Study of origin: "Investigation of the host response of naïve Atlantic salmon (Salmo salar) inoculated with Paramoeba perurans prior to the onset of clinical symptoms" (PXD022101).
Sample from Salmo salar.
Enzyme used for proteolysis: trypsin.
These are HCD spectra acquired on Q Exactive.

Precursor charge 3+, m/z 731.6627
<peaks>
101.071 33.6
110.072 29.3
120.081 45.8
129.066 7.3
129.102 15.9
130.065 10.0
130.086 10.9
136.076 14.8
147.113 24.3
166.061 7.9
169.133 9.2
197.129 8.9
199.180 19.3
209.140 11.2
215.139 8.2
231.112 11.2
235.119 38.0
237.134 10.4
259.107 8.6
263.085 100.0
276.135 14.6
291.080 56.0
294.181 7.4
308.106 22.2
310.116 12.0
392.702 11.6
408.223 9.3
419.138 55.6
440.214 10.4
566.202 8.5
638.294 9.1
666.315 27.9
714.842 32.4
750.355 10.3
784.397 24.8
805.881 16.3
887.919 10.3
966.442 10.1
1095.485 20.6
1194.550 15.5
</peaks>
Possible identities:
1. C[Pyro-carbamidomethyl]FQFQAPHVESDEVQNFK	75%
Neutral mass: 2191.966 Da
Identified fragments: y1 147.113; y2 294.181; y3 408.223; y7^2+ 440.214; y8 966.442; y9 1095.485; y10 1194.550; y11^2+ 666.315; y12^2+ 714.842; y13^2+ 750.355; y15^2+ 887.919; b2 291.080; b3 419.138; b4 566.202; y1-H2O 129.102; y1-NH3 130.086; y14-NH3^2+ 805.881; a2 263.085; int. HV-CO 209.140; int. PH 235.119; int. HV 237.134; int. FQ 276.135; immonium Q 101.071; immonium H 110.072; immonium F 120.081